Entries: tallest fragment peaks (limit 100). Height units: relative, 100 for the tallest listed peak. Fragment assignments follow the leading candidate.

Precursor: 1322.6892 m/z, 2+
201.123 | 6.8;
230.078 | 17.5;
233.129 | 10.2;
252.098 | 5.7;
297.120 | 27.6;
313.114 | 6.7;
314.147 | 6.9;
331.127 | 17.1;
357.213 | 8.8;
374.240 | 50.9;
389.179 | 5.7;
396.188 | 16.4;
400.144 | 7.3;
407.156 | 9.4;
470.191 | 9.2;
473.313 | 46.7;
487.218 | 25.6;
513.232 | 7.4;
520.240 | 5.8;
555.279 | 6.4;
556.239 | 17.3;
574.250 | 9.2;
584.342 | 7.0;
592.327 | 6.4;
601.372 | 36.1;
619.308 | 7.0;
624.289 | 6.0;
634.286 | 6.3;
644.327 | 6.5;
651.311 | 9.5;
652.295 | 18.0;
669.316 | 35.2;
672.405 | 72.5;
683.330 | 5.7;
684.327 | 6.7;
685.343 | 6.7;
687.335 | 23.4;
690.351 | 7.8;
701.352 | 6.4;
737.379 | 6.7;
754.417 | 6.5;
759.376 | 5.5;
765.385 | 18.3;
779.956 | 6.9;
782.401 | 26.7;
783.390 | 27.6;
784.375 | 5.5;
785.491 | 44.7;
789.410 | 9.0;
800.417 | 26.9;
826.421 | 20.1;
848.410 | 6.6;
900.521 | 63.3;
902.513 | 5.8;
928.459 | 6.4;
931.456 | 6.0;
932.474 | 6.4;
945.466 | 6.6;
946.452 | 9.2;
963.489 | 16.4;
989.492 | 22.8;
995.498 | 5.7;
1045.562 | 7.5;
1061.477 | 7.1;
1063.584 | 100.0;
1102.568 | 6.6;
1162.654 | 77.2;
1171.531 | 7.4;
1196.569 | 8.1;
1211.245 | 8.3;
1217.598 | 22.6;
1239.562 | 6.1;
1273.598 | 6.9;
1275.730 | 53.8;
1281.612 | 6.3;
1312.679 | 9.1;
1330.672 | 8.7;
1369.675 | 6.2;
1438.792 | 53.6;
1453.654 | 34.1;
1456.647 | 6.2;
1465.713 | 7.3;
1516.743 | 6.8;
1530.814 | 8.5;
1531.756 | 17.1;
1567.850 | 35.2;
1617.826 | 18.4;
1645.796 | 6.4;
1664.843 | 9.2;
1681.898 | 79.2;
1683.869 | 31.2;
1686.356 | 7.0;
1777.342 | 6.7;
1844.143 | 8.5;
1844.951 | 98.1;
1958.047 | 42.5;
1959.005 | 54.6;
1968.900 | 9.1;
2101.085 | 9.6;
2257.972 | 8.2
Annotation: y_3 (374.240), y_4 (473.313), y_5 (601.372), y_6 (672.405), y_7 (785.491), y_8 (900.521), y_9 (1063.584), y_10 (1162.654), y_11 (1275.730), y_12 (1438.792), y_13 (1567.850), y_14 (1681.898), y_15 (1844.951), y_16 (1958.047), b_5 (487.218), b_6 (574.250), b_7 (687.335), b_8 (800.417), b_9 (963.489), y_3-NH3 (357.213), y_5-NH3 (584.342), y_9-H2O (1045.562), y_14-NH3 (1664.843), b_5-NH3 (470.191), b_6-H2O (556.239), b_7-H2O (669.316), b_8-H2O (782.401), b_8-NH3 (783.390), b_9-H2O (945.466), b_9-NH3 (946.452), b_13-NH3 (1465.713), SL internal (201.123), ND internal (230.078), NDT-H2O internal (313.114), NDT internal (331.127), YNE internal (407.156), LYNE internal (520.240)
Sequences that fit:
1) GVNDTSLLYNEYIVYDIAQVNLK - 99%
Modified residues: none
Share of listed intensity explained: 64%
Backbone bonds with an ion: 16 of 22
From protein: Poly [ADP-ribose] polymerase 1 (PARP1, P09874)
Order not fixed by the main ion series: G1-T5, N21-K23

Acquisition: The sample was prepared from Homo sapiens. Conditions of this sample: treatment: SP1 motif DNA; method: label-free; reduction/alkylation: DTT and iodoacetamide. Fragmentation: HCD.